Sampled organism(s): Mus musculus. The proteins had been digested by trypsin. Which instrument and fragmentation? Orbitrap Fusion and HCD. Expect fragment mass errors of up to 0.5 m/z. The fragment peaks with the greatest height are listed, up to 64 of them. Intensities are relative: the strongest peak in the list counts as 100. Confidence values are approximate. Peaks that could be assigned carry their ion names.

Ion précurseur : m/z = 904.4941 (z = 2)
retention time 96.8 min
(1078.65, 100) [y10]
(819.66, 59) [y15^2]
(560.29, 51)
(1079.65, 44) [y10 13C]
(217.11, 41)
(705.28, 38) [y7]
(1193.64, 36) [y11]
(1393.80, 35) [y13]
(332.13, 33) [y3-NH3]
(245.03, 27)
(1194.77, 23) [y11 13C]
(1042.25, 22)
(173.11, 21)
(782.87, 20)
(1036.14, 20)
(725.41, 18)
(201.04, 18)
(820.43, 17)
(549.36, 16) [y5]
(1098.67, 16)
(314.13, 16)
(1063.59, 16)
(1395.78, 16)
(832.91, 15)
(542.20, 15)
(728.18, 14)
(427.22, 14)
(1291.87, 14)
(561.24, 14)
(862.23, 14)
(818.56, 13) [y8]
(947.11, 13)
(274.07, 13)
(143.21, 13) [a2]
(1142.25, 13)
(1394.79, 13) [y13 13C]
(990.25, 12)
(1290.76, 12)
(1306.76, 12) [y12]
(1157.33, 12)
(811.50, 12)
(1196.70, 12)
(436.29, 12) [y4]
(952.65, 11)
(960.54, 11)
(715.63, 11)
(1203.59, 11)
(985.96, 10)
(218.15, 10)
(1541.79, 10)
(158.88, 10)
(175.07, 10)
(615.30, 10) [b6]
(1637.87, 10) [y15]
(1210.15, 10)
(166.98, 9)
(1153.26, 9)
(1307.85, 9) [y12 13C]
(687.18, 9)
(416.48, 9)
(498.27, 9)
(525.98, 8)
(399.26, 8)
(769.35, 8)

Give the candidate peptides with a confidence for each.
AVPFSIDPYLGVISTTK (confidence 99%)

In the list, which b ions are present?
b6.

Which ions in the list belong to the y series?
y4, y5, y7, y8, y10, y11, y12, y13 and y15.

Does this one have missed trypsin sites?
The peptide contains none.

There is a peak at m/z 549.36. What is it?
The ion y5 accounts for m/z 549.36: the last 5 residues (ISTTK), charge 1+.